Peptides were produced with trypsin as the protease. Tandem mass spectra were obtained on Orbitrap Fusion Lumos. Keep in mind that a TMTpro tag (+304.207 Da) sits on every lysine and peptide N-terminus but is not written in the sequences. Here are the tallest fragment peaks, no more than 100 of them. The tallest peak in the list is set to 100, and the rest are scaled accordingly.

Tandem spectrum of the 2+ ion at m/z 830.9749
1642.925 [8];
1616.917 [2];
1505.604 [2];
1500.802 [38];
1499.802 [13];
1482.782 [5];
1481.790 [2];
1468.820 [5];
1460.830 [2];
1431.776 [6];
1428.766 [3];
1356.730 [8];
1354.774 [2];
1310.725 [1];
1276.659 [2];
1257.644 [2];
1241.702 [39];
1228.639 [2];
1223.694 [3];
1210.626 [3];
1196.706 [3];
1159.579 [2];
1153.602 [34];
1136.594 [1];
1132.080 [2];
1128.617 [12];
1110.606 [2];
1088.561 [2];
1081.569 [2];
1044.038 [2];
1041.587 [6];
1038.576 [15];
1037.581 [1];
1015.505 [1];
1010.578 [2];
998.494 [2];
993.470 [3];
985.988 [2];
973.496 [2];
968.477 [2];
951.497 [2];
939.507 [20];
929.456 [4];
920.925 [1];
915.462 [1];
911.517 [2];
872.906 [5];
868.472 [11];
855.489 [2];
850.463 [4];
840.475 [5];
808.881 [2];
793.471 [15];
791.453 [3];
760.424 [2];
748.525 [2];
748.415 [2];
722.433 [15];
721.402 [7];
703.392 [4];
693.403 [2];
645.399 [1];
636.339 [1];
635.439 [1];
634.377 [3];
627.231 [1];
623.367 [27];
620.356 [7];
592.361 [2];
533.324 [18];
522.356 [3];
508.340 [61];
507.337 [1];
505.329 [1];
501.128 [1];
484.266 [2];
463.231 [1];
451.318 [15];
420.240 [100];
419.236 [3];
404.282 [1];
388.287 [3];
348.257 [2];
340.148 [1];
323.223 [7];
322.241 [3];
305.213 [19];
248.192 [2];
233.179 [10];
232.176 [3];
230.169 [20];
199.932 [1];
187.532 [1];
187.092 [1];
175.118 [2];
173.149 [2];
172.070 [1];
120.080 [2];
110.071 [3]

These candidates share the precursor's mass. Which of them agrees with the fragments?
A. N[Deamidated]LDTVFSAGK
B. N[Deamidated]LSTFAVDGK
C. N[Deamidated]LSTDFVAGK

It's B: N[Deamidated]LSTFAVDGK. Matches among the b and y ions: 8 for A, 17 for B and 11 for C.

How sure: 99%
Ions assigned: {"120.080": "imm F", "305.213": "whole tag", "420.240": "b1", "451.318": "y1", "505.329": "a2", "508.340": "y2", "533.324": "b2", "592.361": "a3", "620.356": "b3", "623.367": "y3", "693.403": "a4", "703.392": "b4-H2O", "721.402": "b4", "722.433": "y4", "793.471": "y5", "840.475": "a5", "850.463": "b5-H2O", "868.472": "b5", "911.517": "a6", "939.507": "b6", "1010.578": "a7", "1038.576": "b7", "1041.587": "y7", "1110.606": "y8-H2O", "1128.617": "y8", "1153.602": "b8", "1210.626": "b9", "1223.694": "y9-H2O", "1241.702": "y9"}